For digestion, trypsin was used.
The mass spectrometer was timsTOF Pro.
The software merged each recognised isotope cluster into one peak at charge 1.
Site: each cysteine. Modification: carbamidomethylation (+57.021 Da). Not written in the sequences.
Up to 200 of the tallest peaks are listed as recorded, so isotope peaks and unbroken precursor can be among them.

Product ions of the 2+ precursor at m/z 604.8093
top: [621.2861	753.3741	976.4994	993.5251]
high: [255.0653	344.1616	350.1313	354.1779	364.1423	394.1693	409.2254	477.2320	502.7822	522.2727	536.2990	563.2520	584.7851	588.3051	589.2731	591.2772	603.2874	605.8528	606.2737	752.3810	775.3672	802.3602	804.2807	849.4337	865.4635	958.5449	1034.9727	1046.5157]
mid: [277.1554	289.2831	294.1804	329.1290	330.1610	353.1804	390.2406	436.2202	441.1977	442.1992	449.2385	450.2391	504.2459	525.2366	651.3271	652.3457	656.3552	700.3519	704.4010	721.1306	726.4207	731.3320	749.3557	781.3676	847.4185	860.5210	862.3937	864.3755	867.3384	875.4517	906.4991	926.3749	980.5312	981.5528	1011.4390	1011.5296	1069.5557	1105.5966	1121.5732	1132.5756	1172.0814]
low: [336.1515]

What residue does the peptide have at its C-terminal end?
Lysine, written K.

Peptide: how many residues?
10 residues.

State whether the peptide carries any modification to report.
The answer is no.

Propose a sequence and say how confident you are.
SQQLTDFIEK [firm, 99%]

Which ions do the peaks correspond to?
536.2990: y4
651.3271: y5 +D
752.3810: y6 +T
865.4635: y7 +L
993.5251: y8 +Q
1121.5732: y9 +Q
344.1616: b3 +SQQ
976.4994: y8-NH3
802.3602: b7-H2O
477.2320: internal LTDF

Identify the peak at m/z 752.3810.
It is y6 at m/z 752.3810: the last 6 residues (TDFIEK), charge 1+.